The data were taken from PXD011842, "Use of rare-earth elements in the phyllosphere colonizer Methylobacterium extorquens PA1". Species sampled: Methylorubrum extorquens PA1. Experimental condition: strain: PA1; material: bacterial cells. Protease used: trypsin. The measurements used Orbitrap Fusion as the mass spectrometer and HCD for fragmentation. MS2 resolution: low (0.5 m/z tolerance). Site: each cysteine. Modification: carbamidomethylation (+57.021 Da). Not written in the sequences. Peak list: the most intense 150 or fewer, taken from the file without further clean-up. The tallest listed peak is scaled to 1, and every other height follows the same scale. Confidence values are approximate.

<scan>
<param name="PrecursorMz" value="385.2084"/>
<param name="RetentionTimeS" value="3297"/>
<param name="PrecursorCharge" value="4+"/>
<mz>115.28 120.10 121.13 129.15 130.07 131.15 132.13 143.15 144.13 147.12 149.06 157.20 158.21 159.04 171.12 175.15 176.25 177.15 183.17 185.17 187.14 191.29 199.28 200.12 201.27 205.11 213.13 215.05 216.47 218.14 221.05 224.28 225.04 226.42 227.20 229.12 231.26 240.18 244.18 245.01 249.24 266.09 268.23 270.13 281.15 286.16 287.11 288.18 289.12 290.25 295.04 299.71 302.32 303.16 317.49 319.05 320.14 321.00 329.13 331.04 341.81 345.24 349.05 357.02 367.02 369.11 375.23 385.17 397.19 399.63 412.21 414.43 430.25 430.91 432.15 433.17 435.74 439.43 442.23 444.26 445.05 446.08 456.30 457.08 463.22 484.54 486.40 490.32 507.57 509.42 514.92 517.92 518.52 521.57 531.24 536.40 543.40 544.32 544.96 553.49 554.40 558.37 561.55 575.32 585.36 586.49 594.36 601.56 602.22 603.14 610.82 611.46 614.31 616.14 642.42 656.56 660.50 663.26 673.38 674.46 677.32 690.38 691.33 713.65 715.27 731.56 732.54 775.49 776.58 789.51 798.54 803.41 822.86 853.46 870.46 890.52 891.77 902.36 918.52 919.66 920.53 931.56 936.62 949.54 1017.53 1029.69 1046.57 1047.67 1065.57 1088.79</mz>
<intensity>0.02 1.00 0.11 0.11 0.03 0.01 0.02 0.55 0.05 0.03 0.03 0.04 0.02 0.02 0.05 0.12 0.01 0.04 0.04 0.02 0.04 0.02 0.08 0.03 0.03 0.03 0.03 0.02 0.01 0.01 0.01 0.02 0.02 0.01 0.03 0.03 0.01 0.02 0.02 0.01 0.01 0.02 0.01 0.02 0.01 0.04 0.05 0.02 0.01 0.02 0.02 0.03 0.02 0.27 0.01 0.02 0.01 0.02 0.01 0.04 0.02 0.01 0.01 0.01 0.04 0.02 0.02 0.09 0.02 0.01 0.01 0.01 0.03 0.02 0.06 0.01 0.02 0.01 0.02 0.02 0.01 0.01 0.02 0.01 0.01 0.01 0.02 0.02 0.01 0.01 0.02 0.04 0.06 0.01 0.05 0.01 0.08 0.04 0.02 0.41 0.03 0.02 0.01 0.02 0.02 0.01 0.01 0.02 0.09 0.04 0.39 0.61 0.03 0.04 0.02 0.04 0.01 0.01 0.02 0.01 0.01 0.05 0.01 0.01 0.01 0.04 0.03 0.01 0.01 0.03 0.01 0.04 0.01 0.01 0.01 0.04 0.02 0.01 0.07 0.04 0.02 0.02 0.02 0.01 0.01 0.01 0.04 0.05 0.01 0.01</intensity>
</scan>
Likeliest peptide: FGLDAFRAEVEKR (almost certain)
Modified residues: none | Calculated mass: 1536.8049 Da | Mass error: -0.2 ppm | Source protein: Sulfite reductase [NADPH] hemoprotein beta-component (cysI, A9W4X6) | Taxon: Methylorubrum extorquens | Measured neutral mass: 1536.804 Da | Order not fixed by the main ion series: F1-G2, R7-E9
Fragment matches: 120.10 imm F; 175.15 y1; 205.11 b2; 303.16 y2; 432.15 y3; 444.26 y7^2; 517.92 y8^2; 531.24 y4; 553.49 y9^2; 602.22 y10-NH3^2 or y10-H2O^2; 610.82 y10^2